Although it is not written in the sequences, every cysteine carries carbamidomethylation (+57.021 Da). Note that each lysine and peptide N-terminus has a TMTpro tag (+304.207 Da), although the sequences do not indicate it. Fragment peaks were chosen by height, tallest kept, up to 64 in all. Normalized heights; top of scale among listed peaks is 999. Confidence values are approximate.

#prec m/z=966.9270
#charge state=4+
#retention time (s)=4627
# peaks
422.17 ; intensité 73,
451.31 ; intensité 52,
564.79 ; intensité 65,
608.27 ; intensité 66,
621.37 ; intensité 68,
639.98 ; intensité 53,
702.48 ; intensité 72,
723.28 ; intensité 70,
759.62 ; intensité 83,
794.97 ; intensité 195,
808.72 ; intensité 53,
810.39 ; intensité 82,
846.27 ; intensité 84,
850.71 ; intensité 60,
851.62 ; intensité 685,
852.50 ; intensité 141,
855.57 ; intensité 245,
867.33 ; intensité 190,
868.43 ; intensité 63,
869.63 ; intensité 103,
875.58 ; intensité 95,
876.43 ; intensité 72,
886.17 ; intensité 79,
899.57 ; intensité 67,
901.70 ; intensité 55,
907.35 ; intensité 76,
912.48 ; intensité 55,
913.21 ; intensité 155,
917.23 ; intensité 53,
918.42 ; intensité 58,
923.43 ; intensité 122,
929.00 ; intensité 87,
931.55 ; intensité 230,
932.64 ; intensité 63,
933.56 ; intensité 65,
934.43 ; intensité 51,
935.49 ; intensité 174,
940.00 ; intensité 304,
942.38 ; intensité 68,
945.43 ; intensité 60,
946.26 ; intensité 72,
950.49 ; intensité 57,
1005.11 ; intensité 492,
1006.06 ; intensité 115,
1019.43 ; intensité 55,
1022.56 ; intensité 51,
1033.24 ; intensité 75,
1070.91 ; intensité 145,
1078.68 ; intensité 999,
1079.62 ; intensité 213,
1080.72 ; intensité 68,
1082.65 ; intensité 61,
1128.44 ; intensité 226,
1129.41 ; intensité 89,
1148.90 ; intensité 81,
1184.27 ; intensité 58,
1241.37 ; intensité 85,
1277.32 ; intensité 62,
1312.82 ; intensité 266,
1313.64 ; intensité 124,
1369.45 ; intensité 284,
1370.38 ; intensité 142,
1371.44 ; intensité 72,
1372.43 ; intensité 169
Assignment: Q(-17.03)TFTGHESDINAICFFPNGEAICTGSDDASCR
Probability correct: 55%
Not ruled out: QTFTGHESDIN(-17.03)AICFFPNGEAICTGSDDASCR 5%
The peaks do not settle the modification site.
Observed mass: 3863.679 Da
Identified fragments for the leading candidate: [(1078.68, "b16^2"), (851.62, "b13^2"), (1005.11, "b15^2"), (1369.45, "b22^2"), (1312.82, "b21^2"), (855.57, "y16^2"), (931.55, "b14^2 or a6"), (1128.44, "y10"), (794.97, "b12^2"), (867.33, "y8"), (1129.41, "y10 M+1"), (929.00, "y17^2"), (1241.37, "y11"), (759.62, "b11^2"), (810.39, "y7"), (422.17, "y3"), (702.48, "b10^2"), (723.28, "y6"), (621.37, "y11^2"), (608.27, "y5"), (564.79, "y10^2"), (868.43, "y8 M+1"), (1277.32, "b20^2"), (1082.65, "y19^2"), (1184.27, "b18^2"), (950.49, "y9-H2O")]

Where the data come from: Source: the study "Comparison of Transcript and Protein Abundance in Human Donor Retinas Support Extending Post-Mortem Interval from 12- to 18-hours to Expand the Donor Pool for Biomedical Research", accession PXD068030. The sample derives from Homo sapiens. Conditions of this sample: material: retina (macular punch inferior to fovea); mixed in multiplex: post-mortem interval 12 h and 18 h, 7 donors; fraction: high pH fraction 26% acetonitrile. Proteins were digested with trypsin. Measured on Orbitrap Eclipse (CID). MS2 resolution: low (0.5 m/z tolerance).